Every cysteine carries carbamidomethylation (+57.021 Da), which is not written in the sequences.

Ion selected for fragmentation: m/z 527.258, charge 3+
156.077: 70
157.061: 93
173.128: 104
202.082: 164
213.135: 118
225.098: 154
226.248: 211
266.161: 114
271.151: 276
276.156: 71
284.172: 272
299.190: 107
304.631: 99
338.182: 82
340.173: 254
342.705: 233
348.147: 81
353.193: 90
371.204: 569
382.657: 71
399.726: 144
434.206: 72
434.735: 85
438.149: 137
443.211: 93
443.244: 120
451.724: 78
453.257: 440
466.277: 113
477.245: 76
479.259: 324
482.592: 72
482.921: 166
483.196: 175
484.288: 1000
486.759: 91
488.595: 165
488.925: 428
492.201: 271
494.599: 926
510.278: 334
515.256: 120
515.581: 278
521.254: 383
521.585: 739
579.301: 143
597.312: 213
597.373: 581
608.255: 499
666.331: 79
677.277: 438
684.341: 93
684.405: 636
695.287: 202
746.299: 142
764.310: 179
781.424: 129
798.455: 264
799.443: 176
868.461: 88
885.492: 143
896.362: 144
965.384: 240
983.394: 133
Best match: RNS(+79.97)LGSSNSLLSHK - 99%
Modified residues: phosphorylation on S3 | Calculated monoisotopic mass: 1578.7515 Da | Share of listed intensity explained: 76% | Bond coverage: 10 of 13 | Observed mass: 1578.752 Da | Order not fixed by the main ion series: R1-N2, L4-G5, H13-K14
Assigned peaks: {"internal-SN": 202.082, "internal-SH": 225.098, "y2-H2O": 266.161, "b2": 271.151, "y2": 284.172, "y5++": 299.190, "b5++": 304.631, "internal-LSH": 338.182, "b3-H3PO4": 340.173, "y6++": 342.705, "b6++": 348.147, "y3-H2O": 353.193, "y3": 371.204, "b7-H2O++": 382.657, "y7++": 399.726, "y8-NH3++": 434.735, "b3": 438.149, "b9-H3PO4++": 443.211, "y8++": 443.244, "b4-H3PO4": 453.257, "y4-H2O": 466.277, "b9-H2O++": 483.196, "y4": 484.288, "y9++": 486.759, "b9++": 492.201, "precursor-H3PO4+++": 494.599, "b5-H3PO4": 510.278, "precursor-H2O+++": 521.254, "precursor-NH3+++": 521.585, "b6-H3PO4": 597.312, "y5": 597.373, "b5": 608.255, "b6-H2O": 677.277, "b7-H3PO4": 684.341, "y6": 684.405, "b6": 695.287, "b7-H2O": 764.310, "y7-NH3": 781.424, "b8": 896.362, "b9-H2O": 965.384, "b9": 983.394}

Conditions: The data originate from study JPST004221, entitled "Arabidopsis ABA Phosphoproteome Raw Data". Species sampled: Arabidopsis thaliana. Experimental condition: strain: Col-0; genotype: wild type; material: shoot; treatment: abscisic acid (ABA); dose: 50 µM; time: 90 min; extract: phosphopeptide enrichment (HAMMOC). The digestion used trypsin. Tandem mass spectra were obtained on Q Exactive by means of HCD fragmentation.